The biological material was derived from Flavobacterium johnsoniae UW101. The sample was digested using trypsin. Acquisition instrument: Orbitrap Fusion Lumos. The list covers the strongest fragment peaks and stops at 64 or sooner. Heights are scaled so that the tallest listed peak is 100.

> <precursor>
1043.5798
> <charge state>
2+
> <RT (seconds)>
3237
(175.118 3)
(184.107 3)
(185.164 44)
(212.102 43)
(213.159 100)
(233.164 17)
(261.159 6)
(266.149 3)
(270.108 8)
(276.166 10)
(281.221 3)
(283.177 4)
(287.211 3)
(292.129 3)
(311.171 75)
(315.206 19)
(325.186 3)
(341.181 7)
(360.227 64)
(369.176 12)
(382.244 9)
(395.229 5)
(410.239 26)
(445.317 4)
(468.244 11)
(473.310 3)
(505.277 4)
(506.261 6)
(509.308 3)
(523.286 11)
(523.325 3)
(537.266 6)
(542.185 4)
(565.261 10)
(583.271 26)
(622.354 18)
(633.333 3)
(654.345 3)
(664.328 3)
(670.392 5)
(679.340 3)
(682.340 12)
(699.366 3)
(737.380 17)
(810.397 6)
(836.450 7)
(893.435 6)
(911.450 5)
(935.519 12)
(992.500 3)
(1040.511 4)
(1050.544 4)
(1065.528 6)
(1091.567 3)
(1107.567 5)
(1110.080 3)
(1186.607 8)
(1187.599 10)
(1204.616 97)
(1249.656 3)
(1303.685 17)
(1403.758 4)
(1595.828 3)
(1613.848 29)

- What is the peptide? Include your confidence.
  - VIFIPNVVPGDVVDVQTFK, very high

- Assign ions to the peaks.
  184.11  internal PN-28
185.16  a2
212.10  internal PN
213.16  b2
233.16  internal IF-28
261.16  internal IF
270.11  internal PGD
311.17  internal PNV
325.19  internal IPN
360.23  b3
369.18  internal VPGD
395.23  y3
410.24  internal PNVV
445.32  a4
468.24  internal PGDVV
473.31  b4
505.28  y4-18
506.26  y4-17
523.29  y4
583.27  internal PGDVVD
622.35  y5
737.38  y6
836.45  y7
935.52  y8
1050.54  y9
1107.57  y10
1186.61  y11-18
1187.60  y11-17
1204.62  y11
1303.69  y12
1595.83  y15-18
1613.85  y15

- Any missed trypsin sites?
  There are none.

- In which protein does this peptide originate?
  RNA methyltransferase, TrmA family (Fjoh_2500, A5FGZ1), residues 34 to 52.

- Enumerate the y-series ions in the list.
  y3, y4, y5, y6, y7, y8, y9, y10, y11, y12 and y15.

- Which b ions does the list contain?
  b2, b3 and b4.